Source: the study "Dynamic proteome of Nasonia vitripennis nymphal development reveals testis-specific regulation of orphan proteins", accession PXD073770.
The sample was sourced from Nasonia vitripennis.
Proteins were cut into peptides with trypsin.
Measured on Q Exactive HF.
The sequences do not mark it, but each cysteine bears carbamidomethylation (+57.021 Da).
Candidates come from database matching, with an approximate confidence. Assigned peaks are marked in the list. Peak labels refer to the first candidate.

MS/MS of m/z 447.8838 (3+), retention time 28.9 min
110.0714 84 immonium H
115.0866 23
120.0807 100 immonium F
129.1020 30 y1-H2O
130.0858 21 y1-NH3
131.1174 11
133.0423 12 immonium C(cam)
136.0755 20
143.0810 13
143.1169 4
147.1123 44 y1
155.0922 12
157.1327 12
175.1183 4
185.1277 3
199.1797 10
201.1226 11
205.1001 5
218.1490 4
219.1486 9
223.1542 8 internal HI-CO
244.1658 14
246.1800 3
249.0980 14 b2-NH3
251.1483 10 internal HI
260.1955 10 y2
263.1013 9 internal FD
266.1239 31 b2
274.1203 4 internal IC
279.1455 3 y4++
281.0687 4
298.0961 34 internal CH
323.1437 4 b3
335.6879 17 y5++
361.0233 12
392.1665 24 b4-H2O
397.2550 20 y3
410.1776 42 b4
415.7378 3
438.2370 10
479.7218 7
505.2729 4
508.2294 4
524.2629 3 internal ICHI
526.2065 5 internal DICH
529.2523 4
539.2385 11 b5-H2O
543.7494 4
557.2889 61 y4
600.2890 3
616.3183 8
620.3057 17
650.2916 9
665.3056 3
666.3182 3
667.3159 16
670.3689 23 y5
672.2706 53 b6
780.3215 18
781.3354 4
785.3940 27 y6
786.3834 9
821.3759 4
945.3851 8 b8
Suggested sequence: HQGSFDICHIK (prob. 0.99)
Elemental formula: C58H88N18O17S
Monoisotopic mass: 1340.6296 Da
Mass error: +0.0 ppm
Matched intensity: 70%
Cleavages seen: 9 of 10
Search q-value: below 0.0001
Protein match: 40S ribosomal protein S4 (100115802, A0A7M7G1B5)
Protein positions: 201-211
Observed mass: 1340.630 Da
Stretches of unproven order: H1-Q2